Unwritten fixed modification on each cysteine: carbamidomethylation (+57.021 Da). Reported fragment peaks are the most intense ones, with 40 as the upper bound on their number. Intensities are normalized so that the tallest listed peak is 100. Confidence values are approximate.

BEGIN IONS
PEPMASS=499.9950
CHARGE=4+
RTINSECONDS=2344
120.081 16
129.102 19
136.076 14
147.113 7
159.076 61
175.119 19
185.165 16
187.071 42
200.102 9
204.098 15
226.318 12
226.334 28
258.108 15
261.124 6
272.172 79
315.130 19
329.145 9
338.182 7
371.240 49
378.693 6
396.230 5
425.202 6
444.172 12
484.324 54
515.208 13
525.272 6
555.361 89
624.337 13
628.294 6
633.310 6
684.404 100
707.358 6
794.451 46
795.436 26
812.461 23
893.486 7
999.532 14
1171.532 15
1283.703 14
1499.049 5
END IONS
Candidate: QAHILLDCGEDNVCKPK, probability 60%
Annotated peaks: 147.11 y1 | 200.10 b2 | 396.23 b7^2+ | 129.10 y1-18
Looks chimeric with: DAQEALVPR (2+, m/z 499.77): 175.12 y1 | 187.07 b2 | 272.17 y2 | 315.13 b3 | 371.24 y3 | 444.17 b4 | 484.32 y4 | 515.21 b5 | 555.36 y5 | 628.29 b6 | 684.40 y6 | 812.46 y7

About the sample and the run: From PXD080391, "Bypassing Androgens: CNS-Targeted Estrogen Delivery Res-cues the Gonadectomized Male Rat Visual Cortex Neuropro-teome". The sample under study is from Rattus norvegicus. Experimental condition: strain: Brown Norway; material: visual cortex; treatment: orchiectomy. Protein digestion was performed with trypsin. Spectrometer: Orbitrap Exploris 480.